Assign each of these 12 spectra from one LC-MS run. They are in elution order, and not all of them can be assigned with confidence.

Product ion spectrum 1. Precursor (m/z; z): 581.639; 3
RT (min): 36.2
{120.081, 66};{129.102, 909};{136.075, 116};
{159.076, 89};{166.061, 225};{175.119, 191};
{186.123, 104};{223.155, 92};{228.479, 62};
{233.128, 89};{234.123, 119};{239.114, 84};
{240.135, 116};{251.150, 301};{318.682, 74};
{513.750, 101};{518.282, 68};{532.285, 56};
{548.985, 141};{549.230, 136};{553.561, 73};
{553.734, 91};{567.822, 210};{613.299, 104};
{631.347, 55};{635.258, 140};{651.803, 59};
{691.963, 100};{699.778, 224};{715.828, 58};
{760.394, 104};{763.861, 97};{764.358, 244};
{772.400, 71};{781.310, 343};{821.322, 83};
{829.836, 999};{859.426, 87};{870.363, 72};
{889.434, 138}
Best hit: AKEADQLKQDLQEAR (confidence 0.60)
Measured neutral mass: 1741.895 Da
Peak assignments:
{120.081, 66} unknown;{129.102, 909} unknown;{136.075, 116} unknown;
{159.076, 89} unknown;{166.061, 225} unknown;{175.119, 191} y1;
{186.123, 104} unknown;{223.155, 92} unknown;{228.479, 62} unknown;
{233.128, 89} unknown;{234.123, 119} unknown;{239.114, 84} unknown;
{240.135, 116} unknown;{251.150, 301} unknown;{318.682, 74} unknown;
{513.750, 101} unknown;{518.282, 68} unknown;{532.285, 56} unknown;
{548.985, 141} unknown;{549.230, 136} unknown;{553.561, 73} unknown;
{553.734, 91} unknown;{567.822, 210} unknown;{613.299, 104} unknown;
{631.347, 55} unknown;{635.258, 140} unknown;{651.803, 59} unknown;
{691.963, 100} unknown;{699.778, 224} unknown;{715.828, 58} unknown;
{760.394, 104} unknown;{763.861, 97} y13-NH3^2;{764.358, 244} unknown;
{772.400, 71} y13^2;{781.310, 343} unknown;{821.322, 83} unknown;
{829.836, 999} unknown;{859.426, 87} y7;{870.363, 72} unknown;
{889.434, 138} unknown

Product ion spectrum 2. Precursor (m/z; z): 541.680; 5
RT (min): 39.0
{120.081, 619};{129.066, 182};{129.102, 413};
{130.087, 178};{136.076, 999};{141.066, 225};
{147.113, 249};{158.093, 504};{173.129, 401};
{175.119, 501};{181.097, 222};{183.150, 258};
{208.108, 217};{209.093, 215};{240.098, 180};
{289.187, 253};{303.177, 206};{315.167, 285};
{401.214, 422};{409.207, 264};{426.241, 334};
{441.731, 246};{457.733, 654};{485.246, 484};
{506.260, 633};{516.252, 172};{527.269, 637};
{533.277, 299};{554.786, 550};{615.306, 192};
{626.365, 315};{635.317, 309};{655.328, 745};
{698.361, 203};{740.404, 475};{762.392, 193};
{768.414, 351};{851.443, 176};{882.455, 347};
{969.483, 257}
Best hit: NADSGVHLNRLQFQQQQNSIHAAK (confidence 0.60)
Measured neutral mass: 2703.364 Da
Peak assignments:
{120.081, 619} Imm-F;{129.066, 182} unknown;{129.102, 413} y1-H2O;
{130.087, 178} y1-NH3;{136.076, 999} unknown;{141.066, 225} unknown;
{147.113, 249} y1;{158.093, 504} a2;{173.129, 401} unknown;
{175.119, 501} unknown;{181.097, 222} unknown;{183.150, 258} unknown;
{208.108, 217} unknown;{209.093, 215} unknown;{240.098, 180} unknown;
{289.187, 253} y3;{303.177, 206} unknown;{315.167, 285} int(NSI);
{401.214, 422} unknown;{409.207, 264} unknown;{426.241, 334} y4;
{441.731, 246} unknown;{457.733, 654} unknown;{485.246, 484} unknown;
{506.260, 633} unknown;{516.252, 172} unknown;{527.269, 637} unknown;
{533.277, 299} unknown;{554.786, 550} unknown;{615.306, 192} unknown;
{626.365, 315} y6;{635.317, 309} unknown;{655.328, 745} unknown;
{698.361, 203} unknown;{740.404, 475} y7;{762.392, 193} unknown;
{768.414, 351} unknown;{851.443, 176} y8-NH3;{882.455, 347} unknown;
{969.483, 257} unknown

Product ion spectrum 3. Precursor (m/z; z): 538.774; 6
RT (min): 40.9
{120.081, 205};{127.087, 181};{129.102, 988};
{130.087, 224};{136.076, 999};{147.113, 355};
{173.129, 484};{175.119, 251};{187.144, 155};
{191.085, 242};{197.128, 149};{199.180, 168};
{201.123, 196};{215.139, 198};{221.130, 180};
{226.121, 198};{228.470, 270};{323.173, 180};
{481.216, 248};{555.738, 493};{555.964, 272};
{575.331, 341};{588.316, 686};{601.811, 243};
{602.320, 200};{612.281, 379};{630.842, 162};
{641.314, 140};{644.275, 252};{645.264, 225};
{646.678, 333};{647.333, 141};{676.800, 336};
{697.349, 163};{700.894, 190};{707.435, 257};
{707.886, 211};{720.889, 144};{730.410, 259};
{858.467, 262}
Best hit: HQKEAEEEELEIPPQYQAGGSGIHRPVAK (confidence 0.90)
Modifications: none
Explained intensity: 55%
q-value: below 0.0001
From protein: RRP12-like protein (RRP12, Q5JTH9)
Protein positions: 1197-1225
Measured neutral mass: 3226.600 Da
Peak assignments:
{120.081, 205} unknown;{127.087, 181} unknown;{129.102, 988} y1-H2O;
{130.087, 224} y1-NH3;{136.076, 999} Imm-Y;{147.113, 355} y1;
{173.129, 484} unknown;{175.119, 251} unknown;{187.144, 155} unknown;
{191.085, 242} unknown;{197.128, 149} int(PV);{199.180, 168} unknown;
{201.123, 196} y2-NH3;{215.139, 198} unknown;{221.130, 180} unknown;
{226.121, 198} int(PQ);{228.470, 270} unknown;{323.173, 180} int(PPQ);
{481.216, 248} unknown;{555.738, 493} b9^2;{555.964, 272} y16^3;
{575.331, 341} y12^2;{588.316, 686} y17^3;{601.811, 243} unknown;
{602.320, 200} unknown;{612.281, 379} b10^2;{630.842, 162} y13-NH3^2;
{641.314, 140} unknown;{644.275, 252} unknown;{645.264, 225} unknown;
{646.678, 333} unknown;{647.333, 141} unknown;{676.800, 336} b11^2;
{697.349, 163} unknown;{700.894, 190} unknown;{707.435, 257} y6;
{707.886, 211} unknown;{720.889, 144} y14^2;{730.410, 259} unknown;
{858.467, 262} unknown

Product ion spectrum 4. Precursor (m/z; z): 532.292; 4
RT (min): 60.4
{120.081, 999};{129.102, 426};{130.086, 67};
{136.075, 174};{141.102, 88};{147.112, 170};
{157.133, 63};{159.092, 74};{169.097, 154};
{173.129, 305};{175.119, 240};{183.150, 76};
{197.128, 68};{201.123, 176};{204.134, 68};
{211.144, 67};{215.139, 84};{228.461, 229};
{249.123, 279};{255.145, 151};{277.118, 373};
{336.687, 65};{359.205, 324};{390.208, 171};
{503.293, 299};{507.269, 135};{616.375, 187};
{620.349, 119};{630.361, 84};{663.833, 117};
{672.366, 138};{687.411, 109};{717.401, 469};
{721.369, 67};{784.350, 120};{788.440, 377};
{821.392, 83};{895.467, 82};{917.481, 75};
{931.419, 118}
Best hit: SLETEHKALTSEIALLQSR (confidence 0.90)
Modifications: none
Explained intensity: 21%
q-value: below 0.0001
From protein: Dolichyl-diphosphooligosaccharide--protein glycosyltransferase subunit 1 (RPN1, P04843)
Protein positions: 518-536
Measured neutral mass: 2125.139 Da
Peak assignments:
{120.081, 999} unknown;{129.102, 426} unknown;{130.086, 67} unknown;
{136.075, 174} unknown;{141.102, 88} unknown;{147.112, 170} unknown;
{157.133, 63} unknown;{159.092, 74} unknown;{169.097, 154} unknown;
{173.129, 305} a2;{175.119, 240} y1;{183.150, 76} unknown;
{197.128, 68} unknown;{201.123, 176} b2;{204.134, 68} unknown;
{211.144, 67} unknown;{215.139, 84} unknown;{228.461, 229} unknown;
{249.123, 279} unknown;{255.145, 151} unknown;{277.118, 373} unknown;
{336.687, 65} unknown;{359.205, 324} unknown;{390.208, 171} y3;
{503.293, 299} y4;{507.269, 135} unknown;{616.375, 187} y5;
{620.349, 119} unknown;{630.361, 84} unknown;{663.833, 117} b12^2;
{672.366, 138} unknown;{687.411, 109} y6;{717.401, 469} unknown;
{721.369, 67} unknown;{784.350, 120} unknown;{788.440, 377} unknown;
{821.392, 83} unknown;{895.467, 82} unknown;{917.481, 75} unknown;
{931.419, 118} unknown

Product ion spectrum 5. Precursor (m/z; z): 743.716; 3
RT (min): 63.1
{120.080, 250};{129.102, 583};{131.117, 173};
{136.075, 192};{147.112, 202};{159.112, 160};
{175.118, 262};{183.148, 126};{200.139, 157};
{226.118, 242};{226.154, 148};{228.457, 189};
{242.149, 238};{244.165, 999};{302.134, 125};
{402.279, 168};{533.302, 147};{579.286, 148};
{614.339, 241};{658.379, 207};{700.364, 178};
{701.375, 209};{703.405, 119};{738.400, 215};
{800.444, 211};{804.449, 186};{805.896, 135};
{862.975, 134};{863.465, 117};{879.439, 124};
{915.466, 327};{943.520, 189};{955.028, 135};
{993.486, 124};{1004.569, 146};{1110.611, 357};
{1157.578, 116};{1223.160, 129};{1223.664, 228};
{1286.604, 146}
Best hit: SRAWLKEGGGDEPLNFLDPK (confidence 0.90)
Modifications: none
Explained intensity: 39%
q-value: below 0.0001
From protein: RRP12-like protein (RRP12, Q5JTH9)
Protein positions: 1105-1124
Measured neutral mass: 2228.126 Da
Peak assignments:
{120.080, 250} Imm-F;{129.102, 583} y1-H2O;{131.117, 173} unknown;
{136.075, 192} unknown;{147.112, 202} y1;{159.112, 160} unknown;
{175.118, 262} unknown;{183.148, 126} unknown;{200.139, 157} unknown;
{226.118, 242} unknown;{226.154, 148} y2-H2O;{228.457, 189} unknown;
{242.149, 238} unknown;{244.165, 999} y2;{302.134, 125} unknown;
{402.279, 168} unknown;{533.302, 147} unknown;{579.286, 148} b11^2;
{614.339, 241} b5;{658.379, 207} unknown;{700.364, 178} int(PLNFLD);
{701.375, 209} unknown;{703.405, 119} unknown;{738.400, 215} unknown;
{800.444, 211} unknown;{804.449, 186} unknown;{805.896, 135} b15^2;
{862.975, 134} unknown;{863.465, 117} unknown;{879.439, 124} unknown;
{915.466, 327} unknown;{943.520, 189} y8;{955.028, 135} unknown;
{993.486, 124} b18^2;{1004.569, 146} unknown;{1110.611, 357} unknown;
{1157.578, 116} unknown;{1223.160, 129} unknown;{1223.664, 228} unknown;
{1286.604, 146} b12

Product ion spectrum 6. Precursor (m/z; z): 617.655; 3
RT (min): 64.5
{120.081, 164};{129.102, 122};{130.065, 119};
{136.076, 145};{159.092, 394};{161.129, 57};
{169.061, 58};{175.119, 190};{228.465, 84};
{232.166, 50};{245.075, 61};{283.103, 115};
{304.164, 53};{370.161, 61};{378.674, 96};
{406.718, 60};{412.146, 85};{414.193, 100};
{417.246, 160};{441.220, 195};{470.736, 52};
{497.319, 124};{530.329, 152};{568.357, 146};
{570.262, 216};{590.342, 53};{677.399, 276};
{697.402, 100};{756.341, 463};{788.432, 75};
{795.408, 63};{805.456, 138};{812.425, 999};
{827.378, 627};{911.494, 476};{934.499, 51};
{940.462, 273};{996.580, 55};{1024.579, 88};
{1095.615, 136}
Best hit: RINLAEDVLAWEHER (confidence 0.99)
Modifications: none
Explained intensity: 72%
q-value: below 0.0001
From protein: BOS complex subunit NCLN (NCLN, Q969V3)
Protein positions: 360-374
Measured neutral mass: 1849.943 Da
Peak assignments:
{120.081, 164} unknown;{129.102, 122} unknown;{130.065, 119} unknown;
{136.076, 145} unknown;{159.092, 394} Imm-W;{161.129, 57} unknown;
{169.061, 58} unknown;{175.119, 190} y1;{228.465, 84} unknown;
{232.166, 50} unknown;{245.075, 61} int(ED);{283.103, 115} unknown;
{304.164, 53} y2;{370.161, 61} y5-NH3^2;{378.674, 96} y5^2;
{406.718, 60} b7^2;{412.146, 85} unknown;{414.193, 100} y6^2;
{417.246, 160} unknown;{441.220, 195} y3;{470.736, 52} y7^2;
{497.319, 124} b4;{530.329, 152} unknown;{568.357, 146} b5;
{570.262, 216} y4;{590.342, 53} unknown;{677.399, 276} unknown;
{697.402, 100} b6;{756.341, 463} y5;{788.432, 75} unknown;
{795.408, 63} unknown;{805.456, 138} unknown;{812.425, 999} b7;
{827.378, 627} y6;{911.494, 476} b8;{934.499, 51} unknown;
{940.462, 273} y7;{996.580, 55} a9;{1024.579, 88} b9;
{1095.615, 136} b10

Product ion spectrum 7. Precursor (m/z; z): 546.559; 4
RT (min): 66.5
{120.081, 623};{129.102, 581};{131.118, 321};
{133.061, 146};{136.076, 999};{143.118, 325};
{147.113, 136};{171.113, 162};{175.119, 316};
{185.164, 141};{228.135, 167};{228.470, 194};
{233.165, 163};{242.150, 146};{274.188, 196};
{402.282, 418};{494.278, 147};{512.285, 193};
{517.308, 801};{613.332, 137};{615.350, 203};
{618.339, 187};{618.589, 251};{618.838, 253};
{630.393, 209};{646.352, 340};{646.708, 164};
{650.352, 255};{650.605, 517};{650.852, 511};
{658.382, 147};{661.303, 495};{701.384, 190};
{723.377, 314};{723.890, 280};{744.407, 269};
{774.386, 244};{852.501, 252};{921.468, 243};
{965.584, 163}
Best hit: QVVQGLLSETYLEAHRIVK (confidence 0.90)
Modifications: none
Explained intensity: 27%
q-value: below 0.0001
From protein: DNA replication licensing factor MCM7 (MCM7, P33993)
Protein positions: 287-305
Measured neutral mass: 2182.207 Da
Peak assignments:
{120.081, 623} unknown;{129.102, 581} y1-H2O;{131.118, 321} unknown;
{133.061, 146} unknown;{136.076, 999} Imm-Y;{143.118, 325} unknown;
{147.113, 136} y1;{171.113, 162} unknown;{175.119, 316} unknown;
{185.164, 141} unknown;{228.135, 167} b2;{228.470, 194} unknown;
{233.165, 163} unknown;{242.150, 146} unknown;{274.188, 196} unknown;
{402.282, 418} unknown;{494.278, 147} b5-H2O;{512.285, 193} b5;
{517.308, 801} unknown;{613.332, 137} unknown;{615.350, 203} y10^2;
{618.339, 187} unknown;{618.589, 251} unknown;{618.838, 253} unknown;
{630.393, 209} unknown;{646.352, 340} unknown;{646.708, 164} unknown;
{650.352, 255} unknown;{650.605, 517} unknown;{650.852, 511} unknown;
{658.382, 147} unknown;{661.303, 495} unknown;{701.384, 190} unknown;
{723.377, 314} y12^2;{723.890, 280} unknown;{744.407, 269} unknown;
{774.386, 244} unknown;{852.501, 252} y7;{921.468, 243} unknown;
{965.584, 163} y8

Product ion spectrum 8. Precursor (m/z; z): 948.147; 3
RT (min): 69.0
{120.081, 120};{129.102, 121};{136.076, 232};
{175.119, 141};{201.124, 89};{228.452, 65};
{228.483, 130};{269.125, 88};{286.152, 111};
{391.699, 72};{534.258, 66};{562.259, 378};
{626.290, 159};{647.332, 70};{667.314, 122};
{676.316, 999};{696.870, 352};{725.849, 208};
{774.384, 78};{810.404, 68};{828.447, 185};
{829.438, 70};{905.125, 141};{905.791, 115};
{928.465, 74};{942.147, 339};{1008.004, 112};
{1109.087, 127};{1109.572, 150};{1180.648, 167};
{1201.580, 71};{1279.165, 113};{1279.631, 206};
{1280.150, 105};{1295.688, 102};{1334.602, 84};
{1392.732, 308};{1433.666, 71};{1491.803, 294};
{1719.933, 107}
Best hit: ERPQDRPEDLDVPPALADFIHQQR (confidence 0.90)
Modifications: none
Explained intensity: 71%
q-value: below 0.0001
From protein: Exosome complex component 10 (EXOSC10, Q01780)
Protein positions: 222-245
Measured neutral mass: 2841.419 Da
Peak assignments:
{120.081, 120} Imm-F;{129.102, 121} unknown;{136.076, 232} unknown;
{175.119, 141} y1;{201.124, 89} unknown;{228.452, 65} unknown;
{228.483, 130} unknown;{269.125, 88} b2-NH3;{286.152, 111} b2;
{391.699, 72} b6^2;{534.258, 66} unknown;{562.259, 378} b9^2;
{626.290, 159} b5;{647.332, 70} unknown;{667.314, 122} b11-H2O^2;
{676.316, 999} b11^2;{696.870, 352} y12^2;{725.849, 208} b12^2;
{774.384, 78} b13^2;{810.404, 68} unknown;{828.447, 185} y6;
{829.438, 70} unknown;{905.125, 141} unknown;{905.791, 115} unknown;
{928.465, 74} unknown;{942.147, 339} p-H2O^3;{1008.004, 112} b18^2;
{1109.087, 127} y19^2;{1109.572, 150} y9-H2O;{1180.648, 167} unknown;
{1201.580, 71} unknown;{1279.165, 113} unknown;{1279.631, 206} unknown;
{1280.150, 105} unknown;{1295.688, 102} y11;{1334.602, 84} b11-NH3;
{1392.732, 308} y12;{1433.666, 71} b12-NH3;{1491.803, 294} y13;
{1719.933, 107} y15

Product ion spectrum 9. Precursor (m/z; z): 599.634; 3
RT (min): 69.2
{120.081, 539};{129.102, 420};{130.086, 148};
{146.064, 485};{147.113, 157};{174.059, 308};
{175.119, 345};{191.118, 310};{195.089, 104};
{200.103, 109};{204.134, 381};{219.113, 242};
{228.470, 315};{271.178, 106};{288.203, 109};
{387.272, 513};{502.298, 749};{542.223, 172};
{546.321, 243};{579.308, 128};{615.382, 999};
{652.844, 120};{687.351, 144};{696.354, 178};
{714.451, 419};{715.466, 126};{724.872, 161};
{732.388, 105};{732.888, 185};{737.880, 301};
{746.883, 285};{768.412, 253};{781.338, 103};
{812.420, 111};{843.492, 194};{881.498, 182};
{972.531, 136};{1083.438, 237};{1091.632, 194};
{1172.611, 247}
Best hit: [+42.0106]-MEGHKAEEEVLDVLR (confidence 0.99)
Modifications: acetylation on the N-terminus
Explained intensity: 50%
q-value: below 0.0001
From protein: BTB/POZ domain-containing protein KCTD18 (KCTD18, Q6PI47)
Protein positions: 1-15
Measured neutral mass: 1795.880 Da
Peak assignments:
{120.081, 539} unknown;{129.102, 420} unknown;{130.086, 148} unknown;
{146.064, 485} a1;{147.113, 157} unknown;{174.059, 308} b1;
{175.119, 345} y1;{191.118, 310} unknown;{195.089, 104} int(GH);
{200.103, 109} unknown;{204.134, 381} unknown;{219.113, 242} unknown;
{228.470, 315} unknown;{271.178, 106} y2-NH3;{288.203, 109} y2;
{387.272, 513} y3;{502.298, 749} y4;{542.223, 172} b9^2;
{546.321, 243} unknown;{579.308, 128} unknown;{615.382, 999} y5;
{652.844, 120} unknown;{687.351, 144} unknown;{696.354, 178} unknown;
{714.451, 419} y6;{715.466, 126} unknown;{724.872, 161} unknown;
{732.388, 105} unknown;{732.888, 185} unknown;{737.880, 301} unknown;
{746.883, 285} unknown;{768.412, 253} unknown;{781.338, 103} unknown;
{812.420, 111} y14^2;{843.492, 194} y7;{881.498, 182} unknown;
{972.531, 136} y8;{1083.438, 237} b9;{1091.632, 194} unknown;
{1172.611, 247} y10

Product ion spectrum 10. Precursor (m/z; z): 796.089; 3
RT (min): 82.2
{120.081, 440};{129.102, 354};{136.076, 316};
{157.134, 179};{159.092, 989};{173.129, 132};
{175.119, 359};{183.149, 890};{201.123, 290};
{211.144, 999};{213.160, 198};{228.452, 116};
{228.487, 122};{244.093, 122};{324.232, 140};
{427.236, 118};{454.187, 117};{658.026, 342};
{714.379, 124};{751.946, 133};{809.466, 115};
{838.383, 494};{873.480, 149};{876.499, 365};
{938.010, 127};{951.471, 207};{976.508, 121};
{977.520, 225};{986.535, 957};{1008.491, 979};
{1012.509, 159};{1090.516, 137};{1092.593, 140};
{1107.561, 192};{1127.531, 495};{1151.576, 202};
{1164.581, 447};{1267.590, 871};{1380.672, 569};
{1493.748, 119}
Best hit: DLWPEQDIKDSFQQVILRR (confidence 0.90)
Modifications: none
Explained intensity: 28%
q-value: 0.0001
Measured neutral mass: 2385.245 Da
Peak assignments:
{120.081, 440} Imm-F;{129.102, 354} unknown;{136.076, 316} unknown;
{157.134, 179} unknown;{159.092, 989} Imm-W;{173.129, 132} unknown;
{175.119, 359} y1;{183.149, 890} unknown;{201.123, 290} a2;
{211.144, 999} unknown;{213.160, 198} unknown;{228.452, 116} unknown;
{228.487, 122} unknown;{244.093, 122} unknown;{324.232, 140} unknown;
{427.236, 118} unknown;{454.187, 117} unknown;{658.026, 342} y16^3;
{714.379, 124} unknown;{751.946, 133} y12^2;{809.466, 115} y13^2;
{838.383, 494} unknown;{873.480, 149} unknown;{876.499, 365} unknown;
{938.010, 127} y15^2;{951.471, 207} unknown;{976.508, 121} unknown;
{977.520, 225} unknown;{986.535, 957} y16^2;{1008.491, 979} unknown;
{1012.509, 159} unknown;{1090.516, 137} unknown;{1092.593, 140} unknown;
{1107.561, 192} unknown;{1127.531, 495} unknown;{1151.576, 202} unknown;
{1164.581, 447} unknown;{1267.590, 871} unknown;{1380.672, 569} unknown;
{1493.748, 119} unknown

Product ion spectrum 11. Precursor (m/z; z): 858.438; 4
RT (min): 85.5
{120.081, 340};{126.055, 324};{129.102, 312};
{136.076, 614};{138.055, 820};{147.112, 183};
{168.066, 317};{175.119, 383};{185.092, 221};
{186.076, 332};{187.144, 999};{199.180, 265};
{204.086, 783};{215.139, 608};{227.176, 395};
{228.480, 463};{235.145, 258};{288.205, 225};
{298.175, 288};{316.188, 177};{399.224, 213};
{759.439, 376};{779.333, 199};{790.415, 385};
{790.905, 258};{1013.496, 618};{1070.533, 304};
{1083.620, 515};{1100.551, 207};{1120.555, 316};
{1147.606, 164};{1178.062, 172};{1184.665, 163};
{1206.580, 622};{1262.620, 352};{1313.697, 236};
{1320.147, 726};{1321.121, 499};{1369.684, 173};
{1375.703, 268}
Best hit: TITTLYVGGLGDTITETDLRNHFYQFGEIR (confidence 0.90)
Modifications: none
Explained intensity: 46%
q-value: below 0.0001
From protein: Pre-mRNA-splicing factor RBM22 (RBM22, Q9NW64)
Protein positions: 230-259
Measured neutral mass: 3429.723 Da
Peak assignments:
{120.081, 340} Imm-F;{126.055, 324} unknown;{129.102, 312} unknown;
{136.076, 614} Imm-Y;{138.055, 820} unknown;{147.112, 183} unknown;
{168.066, 317} unknown;{175.119, 383} y1;{185.092, 221} unknown;
{186.076, 332} unknown;{187.144, 999} a2;{199.180, 265} unknown;
{204.086, 783} unknown;{215.139, 608} b2;{227.176, 395} unknown;
{228.480, 463} unknown;{235.145, 258} unknown;{288.205, 225} y2;
{298.175, 288} b3-H2O;{316.188, 177} b3;{399.224, 213} b4-H2O;
{759.439, 376} unknown;{779.333, 199} unknown;{790.415, 385} y12^2;
{790.905, 258} unknown;{1013.496, 618} y16^2;{1070.533, 304} unknown;
{1083.620, 515} unknown;{1100.551, 207} unknown;{1120.555, 316} y18^2;
{1147.606, 164} unknown;{1178.062, 172} y19^2;{1184.665, 163} unknown;
{1206.580, 622} y20^2;{1262.620, 352} unknown;{1313.697, 236} unknown;
{1320.147, 726} y23^2;{1321.121, 499} unknown;{1369.684, 173} y24^2;
{1375.703, 268} unknown

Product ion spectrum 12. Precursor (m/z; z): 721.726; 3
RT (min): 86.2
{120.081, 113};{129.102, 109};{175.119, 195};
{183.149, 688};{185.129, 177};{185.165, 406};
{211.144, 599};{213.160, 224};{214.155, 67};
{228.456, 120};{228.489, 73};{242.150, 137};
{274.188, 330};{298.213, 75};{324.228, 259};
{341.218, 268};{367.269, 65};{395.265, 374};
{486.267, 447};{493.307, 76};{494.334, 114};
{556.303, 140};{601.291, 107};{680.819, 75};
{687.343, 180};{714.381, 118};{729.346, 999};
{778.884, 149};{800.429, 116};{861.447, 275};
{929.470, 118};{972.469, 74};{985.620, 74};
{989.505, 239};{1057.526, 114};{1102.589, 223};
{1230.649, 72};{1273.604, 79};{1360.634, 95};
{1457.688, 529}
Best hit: IVPIIAVPSSEQEIMHMLR (confidence 0.99)
Modifications: none
Explained intensity: 49%
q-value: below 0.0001
From protein: CASP8-associated protein 2 (CASP8AP2, Q9UKL3)
Protein positions: 1025-1043
Measured neutral mass: 2162.156 Da
Peak assignments:
{120.081, 113} unknown;{129.102, 109} unknown;{175.119, 195} y1;
{183.149, 688} unknown;{185.129, 177} unknown;{185.165, 406} a2;
{211.144, 599} unknown;{213.160, 224} b2;{214.155, 67} unknown;
{228.456, 120} unknown;{228.489, 73} unknown;{242.150, 137} unknown;
{274.188, 330} unknown;{298.213, 75} int(IIA);{324.228, 259} int(PII);
{341.218, 268} unknown;{367.269, 65} unknown;{395.265, 374} int(PIIA);
{486.267, 447} unknown;{493.307, 76} unknown;{494.334, 114} int(PIIAV);
{556.303, 140} y4;{601.291, 107} unknown;{680.819, 75} y11^2;
{687.343, 180} y5;{714.381, 118} unknown;{729.346, 999} y12^2;
{778.884, 149} y13^2;{800.429, 116} y6;{861.447, 275} unknown;
{929.470, 118} y7;{972.469, 74} unknown;{985.620, 74} unknown;
{989.505, 239} unknown;{1057.526, 114} y8;{1102.589, 223} unknown;
{1230.649, 72} unknown;{1273.604, 79} y10;{1360.634, 95} y11;
{1457.688, 529} y12

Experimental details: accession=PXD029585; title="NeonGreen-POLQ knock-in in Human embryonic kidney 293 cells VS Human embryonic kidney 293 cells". The sample derives from Homo sapiens. Pull-down of endogenously NeonGreen-tagged DNA polymerase theta (Polθ) from nuclear extracts of HEK-293T knock-in cells to identify its binding partners, compared with the same beads incubated in extracts of untagged parental HEK cells. The study addresses how Polθ repairs DNA double-strand breaks in mitosis and interacts with homologous recombination proteins; three independent experiments were analysed. Protein cleavage by trypsin. Recorded with HCD fragmentation (instrument: Orbitrap Exploris 480).